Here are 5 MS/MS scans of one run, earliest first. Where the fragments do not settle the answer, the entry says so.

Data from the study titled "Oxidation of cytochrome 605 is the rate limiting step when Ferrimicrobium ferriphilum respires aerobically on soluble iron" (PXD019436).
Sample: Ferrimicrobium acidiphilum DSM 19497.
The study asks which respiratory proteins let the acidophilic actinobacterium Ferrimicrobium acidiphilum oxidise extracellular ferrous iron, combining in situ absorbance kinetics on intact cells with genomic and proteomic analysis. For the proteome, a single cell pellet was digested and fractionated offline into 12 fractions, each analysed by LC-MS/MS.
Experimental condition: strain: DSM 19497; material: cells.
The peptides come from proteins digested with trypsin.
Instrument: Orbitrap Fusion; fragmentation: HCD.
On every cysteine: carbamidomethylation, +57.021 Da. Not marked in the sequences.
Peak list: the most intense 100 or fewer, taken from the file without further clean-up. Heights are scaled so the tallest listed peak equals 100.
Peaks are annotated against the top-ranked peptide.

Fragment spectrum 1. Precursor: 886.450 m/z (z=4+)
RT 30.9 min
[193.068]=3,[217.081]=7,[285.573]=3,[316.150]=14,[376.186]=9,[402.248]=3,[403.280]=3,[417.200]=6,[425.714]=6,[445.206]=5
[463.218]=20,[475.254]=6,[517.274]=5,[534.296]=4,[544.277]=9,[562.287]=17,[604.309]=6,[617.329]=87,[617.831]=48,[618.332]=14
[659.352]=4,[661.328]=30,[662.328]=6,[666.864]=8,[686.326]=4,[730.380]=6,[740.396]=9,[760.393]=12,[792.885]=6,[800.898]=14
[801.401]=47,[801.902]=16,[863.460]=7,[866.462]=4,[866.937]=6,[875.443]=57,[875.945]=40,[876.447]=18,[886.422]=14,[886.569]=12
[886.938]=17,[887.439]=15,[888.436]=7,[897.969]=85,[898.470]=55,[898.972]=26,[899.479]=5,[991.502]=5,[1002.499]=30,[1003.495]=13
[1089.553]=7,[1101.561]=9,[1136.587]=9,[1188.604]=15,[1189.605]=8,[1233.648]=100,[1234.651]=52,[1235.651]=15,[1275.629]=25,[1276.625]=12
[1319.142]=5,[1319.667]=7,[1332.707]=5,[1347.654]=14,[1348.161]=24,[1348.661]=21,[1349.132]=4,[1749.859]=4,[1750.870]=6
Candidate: unknown
Measured neutral mass: 3541.771 Da

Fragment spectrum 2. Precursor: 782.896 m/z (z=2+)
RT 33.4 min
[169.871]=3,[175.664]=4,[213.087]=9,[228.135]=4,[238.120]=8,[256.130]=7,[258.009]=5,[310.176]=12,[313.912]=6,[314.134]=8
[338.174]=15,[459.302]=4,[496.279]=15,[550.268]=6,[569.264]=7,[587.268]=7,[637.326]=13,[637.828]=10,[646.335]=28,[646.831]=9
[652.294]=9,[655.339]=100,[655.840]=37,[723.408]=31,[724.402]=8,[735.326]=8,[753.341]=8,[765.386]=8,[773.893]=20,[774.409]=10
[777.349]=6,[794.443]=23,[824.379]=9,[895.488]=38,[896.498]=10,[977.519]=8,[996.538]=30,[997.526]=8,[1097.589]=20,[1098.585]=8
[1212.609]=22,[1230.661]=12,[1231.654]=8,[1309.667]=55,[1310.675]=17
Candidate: unknown
Measured neutral mass: 1563.777 Da

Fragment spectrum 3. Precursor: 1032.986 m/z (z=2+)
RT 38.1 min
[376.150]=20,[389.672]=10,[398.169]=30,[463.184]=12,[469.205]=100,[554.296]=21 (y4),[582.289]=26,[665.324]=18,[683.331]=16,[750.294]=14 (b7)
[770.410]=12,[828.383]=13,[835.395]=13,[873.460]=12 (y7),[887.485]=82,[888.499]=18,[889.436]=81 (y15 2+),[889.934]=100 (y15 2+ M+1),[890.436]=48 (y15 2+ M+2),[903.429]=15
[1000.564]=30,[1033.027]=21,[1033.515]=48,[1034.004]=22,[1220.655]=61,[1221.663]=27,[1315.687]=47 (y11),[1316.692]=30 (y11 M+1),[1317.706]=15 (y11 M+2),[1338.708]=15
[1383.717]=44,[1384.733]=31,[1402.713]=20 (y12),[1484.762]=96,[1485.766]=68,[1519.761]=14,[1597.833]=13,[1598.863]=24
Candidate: TGEPYDSPVM[Oxidation]VGYVYMIK
How sure: very likely, 90%
Measured neutral mass: 2063.957 Da

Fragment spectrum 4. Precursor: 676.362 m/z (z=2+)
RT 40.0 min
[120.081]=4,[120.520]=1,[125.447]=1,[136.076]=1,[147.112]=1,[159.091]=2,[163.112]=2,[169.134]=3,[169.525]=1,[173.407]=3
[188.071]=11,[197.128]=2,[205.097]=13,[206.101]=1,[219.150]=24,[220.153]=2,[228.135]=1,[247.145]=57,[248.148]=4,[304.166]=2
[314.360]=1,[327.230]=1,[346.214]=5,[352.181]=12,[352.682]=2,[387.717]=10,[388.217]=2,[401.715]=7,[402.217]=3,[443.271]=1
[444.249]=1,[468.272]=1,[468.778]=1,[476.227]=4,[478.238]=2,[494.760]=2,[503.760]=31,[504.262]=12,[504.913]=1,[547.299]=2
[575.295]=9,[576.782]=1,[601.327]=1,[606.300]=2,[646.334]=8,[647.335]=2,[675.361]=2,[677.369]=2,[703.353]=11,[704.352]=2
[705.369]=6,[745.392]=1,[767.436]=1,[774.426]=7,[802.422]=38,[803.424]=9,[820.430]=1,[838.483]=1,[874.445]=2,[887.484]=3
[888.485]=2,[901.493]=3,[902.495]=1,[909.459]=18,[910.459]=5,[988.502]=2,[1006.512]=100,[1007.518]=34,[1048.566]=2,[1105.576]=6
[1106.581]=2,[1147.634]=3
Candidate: no confident match
Measured neutral mass: 1350.709 Da

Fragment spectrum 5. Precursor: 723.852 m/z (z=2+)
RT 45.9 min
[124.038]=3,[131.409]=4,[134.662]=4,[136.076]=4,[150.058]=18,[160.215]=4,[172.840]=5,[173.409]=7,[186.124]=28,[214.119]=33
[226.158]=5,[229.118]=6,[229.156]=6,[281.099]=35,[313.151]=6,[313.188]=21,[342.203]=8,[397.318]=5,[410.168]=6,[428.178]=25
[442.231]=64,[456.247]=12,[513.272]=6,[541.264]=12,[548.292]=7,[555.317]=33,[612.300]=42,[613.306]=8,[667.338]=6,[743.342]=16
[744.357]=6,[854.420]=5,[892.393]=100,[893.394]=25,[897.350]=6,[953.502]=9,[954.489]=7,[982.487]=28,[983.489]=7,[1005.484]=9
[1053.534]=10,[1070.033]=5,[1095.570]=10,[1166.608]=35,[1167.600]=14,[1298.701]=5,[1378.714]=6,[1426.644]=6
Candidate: no confident match
Measured neutral mass: 1445.689 Da